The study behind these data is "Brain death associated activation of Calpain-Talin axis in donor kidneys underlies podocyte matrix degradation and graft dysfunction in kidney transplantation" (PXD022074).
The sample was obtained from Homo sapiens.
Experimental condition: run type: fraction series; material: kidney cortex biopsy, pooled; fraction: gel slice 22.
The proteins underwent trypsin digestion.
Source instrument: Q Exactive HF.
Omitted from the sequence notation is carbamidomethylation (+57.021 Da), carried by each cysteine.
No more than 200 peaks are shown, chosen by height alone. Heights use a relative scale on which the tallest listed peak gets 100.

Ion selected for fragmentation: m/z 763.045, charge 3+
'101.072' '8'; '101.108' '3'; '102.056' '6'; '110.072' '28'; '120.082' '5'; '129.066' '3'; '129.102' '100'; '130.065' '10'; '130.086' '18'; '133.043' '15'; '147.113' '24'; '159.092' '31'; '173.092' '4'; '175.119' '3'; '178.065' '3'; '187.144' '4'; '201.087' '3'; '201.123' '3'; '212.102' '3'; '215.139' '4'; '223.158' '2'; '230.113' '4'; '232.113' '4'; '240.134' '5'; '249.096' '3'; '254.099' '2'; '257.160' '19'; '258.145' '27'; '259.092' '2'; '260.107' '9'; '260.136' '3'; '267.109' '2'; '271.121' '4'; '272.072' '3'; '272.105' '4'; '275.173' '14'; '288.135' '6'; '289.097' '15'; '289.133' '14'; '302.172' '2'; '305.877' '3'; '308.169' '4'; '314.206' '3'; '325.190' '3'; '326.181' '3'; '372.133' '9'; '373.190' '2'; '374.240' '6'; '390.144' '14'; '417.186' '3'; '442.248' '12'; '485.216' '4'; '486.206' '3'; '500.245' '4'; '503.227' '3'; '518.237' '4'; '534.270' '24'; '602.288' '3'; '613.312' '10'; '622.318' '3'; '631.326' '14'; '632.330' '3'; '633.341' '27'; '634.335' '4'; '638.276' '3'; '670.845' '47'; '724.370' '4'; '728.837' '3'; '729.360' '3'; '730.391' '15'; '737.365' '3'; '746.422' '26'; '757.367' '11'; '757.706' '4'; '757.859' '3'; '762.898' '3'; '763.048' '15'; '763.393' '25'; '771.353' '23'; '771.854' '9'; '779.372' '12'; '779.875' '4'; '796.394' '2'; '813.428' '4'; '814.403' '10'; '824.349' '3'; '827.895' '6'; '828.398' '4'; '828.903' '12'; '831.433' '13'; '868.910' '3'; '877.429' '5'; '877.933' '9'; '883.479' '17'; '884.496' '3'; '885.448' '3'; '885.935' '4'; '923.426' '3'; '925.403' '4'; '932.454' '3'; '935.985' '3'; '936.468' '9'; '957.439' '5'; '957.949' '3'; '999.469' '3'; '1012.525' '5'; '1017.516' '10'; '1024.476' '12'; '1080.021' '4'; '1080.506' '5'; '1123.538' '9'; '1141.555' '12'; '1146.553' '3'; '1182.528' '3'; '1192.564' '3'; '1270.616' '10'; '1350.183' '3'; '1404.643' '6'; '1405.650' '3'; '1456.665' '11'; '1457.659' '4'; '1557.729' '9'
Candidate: KCQTIVTWEEEHLVCVQK
How sure: 0.99
PTMs: only the fixed ones; Molecular formula: C99H159N27O31S2; Theoretical neutral mass: 2286.1137 Da; Explained intensity: 78%; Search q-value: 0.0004; From protein: Retinol-binding protein 5 (RBP5, P82980); Location: 82-99; Species: Homo sapiens; Neutral mass: 2286.113 Da; Order not fixed by the main ion series: none
Labelled peaks: 101.072 -> imm(Q), 101.108 -> a1, 102.056 -> imm(E), 110.072 -> imm(H), 129.102 -> y1-H2O, 130.086 -> y1-NH3, 133.043 -> imm(C(cam)), 147.113 -> y1, 159.092 -> imm(W), 187.144 -> internal-TI-CO, 201.123 -> internal-VT, 212.102 -> internal-QT-H2O, 215.139 -> internal-TI, 230.113 -> internal-QT, 232.113 -> internal-VC-CO, 249.096 -> internal-EH-H2O, 257.160 -> y2-H2O, 258.145 -> y2-NH3, 259.092 -> internal-EE, 260.107 -> internal-VC, 260.136 -> internal-TW-CO, 267.109 -> internal-EH, 271.121 -> b2-H2O, 272.105 -> b2-NH3, 275.173 -> y2, 288.135 -> internal-TW, 289.097 -> internal-CQ, 289.133 -> b2, 314.206 -> internal-TIV, 372.133 -> internal-CQT-H2O, 373.190 -> internal-LVC, 374.240 -> y3, 390.144 -> internal-CQT, 417.186 -> b3, 442.248 -> y7^2+, 503.227 -> internal-CQTI, 518.237 -> b4, 534.270 -> y4, 613.312 -> b5-H2O, 631.326 -> b5, 632.330 -> b5 13C, 633.341 -> y5, 728.837 -> y11^2+, 730.391 -> b6, 746.422 -> y6, 757.367 -> precursor-NH3^3+, 757.706 -> precursor-NH3^3+ 13C, 763.048 -> precursor^3+, 771.353 -> b12^2+, 771.854 -> b12^2+ 13C, 779.372 -> y12^2+, 779.875 -> y12^2+ 13C, 813.428 -> b7-H2O, 814.403 -> b7-NH3, 827.895 -> b13^2+, 828.398 -> b13^2+ 13C, 828.903 -> y13^2+, 831.433 -> b7, 868.910 -> b14-NH3^2+, 877.429 -> b14^2+, 877.933 -> b14^2+ 13C, 883.479 -> y7, 885.448 -> y14^2+, 935.985 -> y15^2+, 957.439 -> b15^2+, 1012.525 -> y8, 1017.516 -> b8, 1080.021 -> y17^2+, 1123.538 -> y9-H2O, 1141.555 -> y9, 1146.553 -> b9, 1270.616 -> y10, 1404.643 -> b11, 1405.650 -> b11 13C, 1456.665 -> y11, 1457.659 -> y11 13C, 1557.729 -> y12